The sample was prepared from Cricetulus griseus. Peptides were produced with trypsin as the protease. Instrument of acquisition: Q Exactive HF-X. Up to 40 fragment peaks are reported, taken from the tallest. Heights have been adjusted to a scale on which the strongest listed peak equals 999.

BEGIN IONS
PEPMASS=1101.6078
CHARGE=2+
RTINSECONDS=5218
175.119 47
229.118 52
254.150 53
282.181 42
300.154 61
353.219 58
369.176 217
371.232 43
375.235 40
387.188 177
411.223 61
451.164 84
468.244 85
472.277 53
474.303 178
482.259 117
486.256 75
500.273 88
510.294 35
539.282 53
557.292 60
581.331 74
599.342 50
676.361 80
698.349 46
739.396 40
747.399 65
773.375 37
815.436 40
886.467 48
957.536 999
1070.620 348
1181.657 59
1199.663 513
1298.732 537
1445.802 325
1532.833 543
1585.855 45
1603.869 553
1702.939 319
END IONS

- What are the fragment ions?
  y1 = 175.119, y3 = 375.235, y4 = 474.303, y6 = 676.361, y7 = 747.399, y9 = 957.536, y10 = 1070.620, y11 = 1199.663, y12 = 1298.732, y13 = 1445.802, y14 = 1532.833, y15 = 1603.869, y16 = 1702.939, b2 = 229.118, b3 = 300.154, b4 = 387.188, b5 = 500.273, b6 = 599.342, y11-H2O = 1181.657, y15-H2O = 1585.855, b4-H2O = 369.176, b5-H2O = 482.259, b6-H2O = 581.331, b8-H2O = 739.396, b9-H2O = 886.467, a5 = 472.277, internal PLA = 282.181

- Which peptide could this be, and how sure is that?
  LN(+0.98)ASIVASFVELPLASDVSLR
Posterior probability: 98%

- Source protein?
  Endoglin (Eng, A0A8C2MBV1), residues 316 to 336.

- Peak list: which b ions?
  b2, b3, b4, b5 and b6.

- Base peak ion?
  m/z 957.536 represents y9, namely the last 9 residues (PLASDVSLR), charge 1+.

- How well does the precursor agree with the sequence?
  Calc. m/z 1101.6045, error +3.0 ppm.